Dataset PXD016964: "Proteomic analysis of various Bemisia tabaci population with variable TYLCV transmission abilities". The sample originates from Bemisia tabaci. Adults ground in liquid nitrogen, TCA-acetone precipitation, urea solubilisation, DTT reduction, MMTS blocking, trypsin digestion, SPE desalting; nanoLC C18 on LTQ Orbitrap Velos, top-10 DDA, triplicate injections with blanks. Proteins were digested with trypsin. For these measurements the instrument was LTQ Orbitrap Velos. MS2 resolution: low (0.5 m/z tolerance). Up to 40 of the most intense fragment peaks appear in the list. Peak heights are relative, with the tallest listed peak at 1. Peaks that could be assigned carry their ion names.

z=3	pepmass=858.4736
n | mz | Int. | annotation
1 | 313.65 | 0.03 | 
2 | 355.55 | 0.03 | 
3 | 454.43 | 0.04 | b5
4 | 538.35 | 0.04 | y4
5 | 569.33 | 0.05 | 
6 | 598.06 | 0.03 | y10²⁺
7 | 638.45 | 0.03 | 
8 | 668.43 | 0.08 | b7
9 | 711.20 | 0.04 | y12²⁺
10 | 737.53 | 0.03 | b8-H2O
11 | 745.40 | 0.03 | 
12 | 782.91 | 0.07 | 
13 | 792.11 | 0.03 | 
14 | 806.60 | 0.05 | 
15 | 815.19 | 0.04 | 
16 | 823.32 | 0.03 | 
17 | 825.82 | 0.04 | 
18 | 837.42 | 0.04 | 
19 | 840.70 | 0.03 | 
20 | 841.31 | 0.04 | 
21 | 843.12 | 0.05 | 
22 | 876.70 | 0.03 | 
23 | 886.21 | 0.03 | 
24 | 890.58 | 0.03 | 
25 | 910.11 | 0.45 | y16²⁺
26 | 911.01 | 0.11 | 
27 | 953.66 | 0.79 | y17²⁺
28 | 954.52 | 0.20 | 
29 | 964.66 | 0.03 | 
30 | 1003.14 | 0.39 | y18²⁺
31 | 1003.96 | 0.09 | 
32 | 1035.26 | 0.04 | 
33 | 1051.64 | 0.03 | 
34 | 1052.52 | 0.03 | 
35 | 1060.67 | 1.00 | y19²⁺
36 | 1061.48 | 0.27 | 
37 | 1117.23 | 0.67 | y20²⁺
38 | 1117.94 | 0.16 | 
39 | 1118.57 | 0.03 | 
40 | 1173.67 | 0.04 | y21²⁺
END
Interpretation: VGALLDVSPVSDIIGIKDKDTYVR (very likely, 90%)
Modifications: none | Backbone bonds with an ion: 9 of 23 | Organism: Bemisia tabaci | Precursor neutral mass: 2572.399 Da | Residues whose order the peaks leave open: V1-A3, P9-D12, G15-D20, T21-R24